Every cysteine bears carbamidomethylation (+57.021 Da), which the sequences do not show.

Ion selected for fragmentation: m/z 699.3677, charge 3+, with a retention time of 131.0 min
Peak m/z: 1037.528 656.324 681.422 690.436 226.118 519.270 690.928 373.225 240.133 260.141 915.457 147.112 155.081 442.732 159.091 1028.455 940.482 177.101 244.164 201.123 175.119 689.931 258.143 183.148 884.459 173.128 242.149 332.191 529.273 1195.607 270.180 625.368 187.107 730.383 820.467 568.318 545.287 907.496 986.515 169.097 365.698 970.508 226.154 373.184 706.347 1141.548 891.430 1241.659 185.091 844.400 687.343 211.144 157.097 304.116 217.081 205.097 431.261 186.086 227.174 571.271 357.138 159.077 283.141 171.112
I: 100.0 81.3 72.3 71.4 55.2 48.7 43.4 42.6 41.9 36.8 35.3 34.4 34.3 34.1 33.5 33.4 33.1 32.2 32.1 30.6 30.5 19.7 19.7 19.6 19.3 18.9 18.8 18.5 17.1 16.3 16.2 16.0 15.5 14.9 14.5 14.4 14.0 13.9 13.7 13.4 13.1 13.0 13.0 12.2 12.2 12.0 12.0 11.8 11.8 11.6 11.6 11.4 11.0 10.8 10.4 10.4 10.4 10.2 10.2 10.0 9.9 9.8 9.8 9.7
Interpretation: MKLPQFGVSAPGSDLHVNAK (90%)
Modified residues: none; Formula: C93H150N26O27S; Calculated monoisotopic mass: 2095.0884 Da; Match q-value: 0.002; Taxon: Macaca mulatta; Observed mass: 2095.081 Da; Stretches of unproven order: M1-K2, P4-V8, S9-A10, G12-L15, N18-A19
Ion assignments: y1 at 147.112; y3 at 332.191; y4 at 431.261; y5 at 568.318; y9 at 940.482; y10 at 1037.528; y10^2 at 519.270; y12 at 1195.607; b2 at 260.141; b3 at 373.225; y2-17 at 201.123; b8-17 at 884.459; b8-17^2 at 442.732; b9-18 at 970.508; int APG at 226.118; int VSA-18 at 240.133; int VSA at 258.143; int PGSD at 357.138; int PQF at 373.184; int PQFGV at 529.273

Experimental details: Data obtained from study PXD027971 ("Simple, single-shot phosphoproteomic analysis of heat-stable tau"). The study's record names Macaca mulatta and Rattus norvegicus. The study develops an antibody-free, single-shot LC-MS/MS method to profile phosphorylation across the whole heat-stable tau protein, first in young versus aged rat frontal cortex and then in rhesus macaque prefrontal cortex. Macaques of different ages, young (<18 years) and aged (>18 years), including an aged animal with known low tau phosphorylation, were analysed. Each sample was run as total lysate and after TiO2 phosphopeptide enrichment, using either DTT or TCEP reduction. Sample details: material: dorsolateral prefrontal cortex; time: 19.5 years of age; age group: aged, low tau phosphorylation; extract: heat-stable fraction, total lysate (unenriched). Protease: trypsin. Mass spectrometer: Q Exactive.